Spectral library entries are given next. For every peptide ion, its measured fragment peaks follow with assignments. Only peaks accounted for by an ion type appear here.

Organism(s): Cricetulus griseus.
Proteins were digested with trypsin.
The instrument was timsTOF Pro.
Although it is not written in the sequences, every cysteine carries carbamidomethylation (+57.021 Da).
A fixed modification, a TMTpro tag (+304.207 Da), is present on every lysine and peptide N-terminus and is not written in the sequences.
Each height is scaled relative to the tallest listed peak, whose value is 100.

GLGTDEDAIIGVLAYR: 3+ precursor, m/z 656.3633
136.0770	100	Imm-Y
175.1220	22	y1
338.1840	7	y2
360.1030	4	int(DED)
362.2380	11	b1
447.3240	5	a2
475.3180	26	b2
522.3060	11	y4
532.3380	25	b3
615.3760	9	b4-H2O
621.3720	12	y5
633.3880	34	b4
678.3900	97	y6
730.4070	6	b5-H2O
748.4160	47	b5
791.4770	90	y7
877.4590	7	b6
904.5590	13	y8
974.4720	8	b7-H2O
975.5830	5	y9
992.4850	39	b7
1063.5240	27	b8
1090.6260	4	y10
Match confidence: very strong, 99%